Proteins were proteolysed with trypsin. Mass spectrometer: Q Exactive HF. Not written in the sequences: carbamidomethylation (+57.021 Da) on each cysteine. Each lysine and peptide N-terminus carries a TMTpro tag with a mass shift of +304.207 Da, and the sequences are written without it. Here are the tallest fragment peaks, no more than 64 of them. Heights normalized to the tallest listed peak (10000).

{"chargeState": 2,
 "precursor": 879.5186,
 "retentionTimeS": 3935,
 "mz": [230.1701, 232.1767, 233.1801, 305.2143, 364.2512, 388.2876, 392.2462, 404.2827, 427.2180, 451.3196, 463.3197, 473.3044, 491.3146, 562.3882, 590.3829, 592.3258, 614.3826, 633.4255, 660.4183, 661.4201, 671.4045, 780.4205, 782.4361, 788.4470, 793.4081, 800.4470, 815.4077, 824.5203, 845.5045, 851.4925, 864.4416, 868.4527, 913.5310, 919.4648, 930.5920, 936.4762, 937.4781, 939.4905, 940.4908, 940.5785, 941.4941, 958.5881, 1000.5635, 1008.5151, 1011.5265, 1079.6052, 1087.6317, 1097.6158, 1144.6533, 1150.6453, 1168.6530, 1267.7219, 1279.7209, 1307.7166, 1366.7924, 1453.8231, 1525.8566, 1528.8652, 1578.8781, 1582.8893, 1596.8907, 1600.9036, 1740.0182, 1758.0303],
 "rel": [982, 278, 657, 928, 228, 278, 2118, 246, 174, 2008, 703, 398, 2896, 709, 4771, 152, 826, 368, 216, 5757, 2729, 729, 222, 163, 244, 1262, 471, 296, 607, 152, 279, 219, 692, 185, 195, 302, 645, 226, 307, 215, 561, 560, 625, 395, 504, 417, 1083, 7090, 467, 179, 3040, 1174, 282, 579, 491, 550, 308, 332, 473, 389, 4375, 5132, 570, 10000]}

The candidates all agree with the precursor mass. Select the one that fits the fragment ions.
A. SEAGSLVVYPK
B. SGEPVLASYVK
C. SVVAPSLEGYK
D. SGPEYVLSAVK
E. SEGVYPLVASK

Choice C (SVVAPSLEGYK).

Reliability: 99%
Annotation: 451.3196 is y1 +K; 614.3826 is y2 +Y; 671.4045 is y3 +G; 800.4470 is y4 +E; 913.5310 is y5 +L; 1000.5635 is y6 +S; 1097.6158 is y7 +P; 1168.6530 is y8 +A; 1267.7219 is y9 +V; 1366.7924 is y10 +V; 392.2462 is b1 +S; 491.3146 is b2 +V; 590.3829 is b3 +V; 661.4201 is b4 +A; 845.5045 is b6 +PS; 958.5881 is b7 +L; 1087.6317 is b8 +E; 1144.6533 is b9 +G; 1307.7166 is b10 +Y; 782.4361 is y4-H2O; 1079.6052 is y7-H2O; 1150.6453 is y8-H2O; 473.3044 is b2-H2O; 940.5785 is b7-H2O; 364.2512 is a1; 463.3197 is a2; 562.3882 is a3; 633.4255 is a4; 930.5920 is a7; 1279.7209 is a10; 1758.0303 is parent; 427.2180 is internal PSLE; 305.2143 is intact tag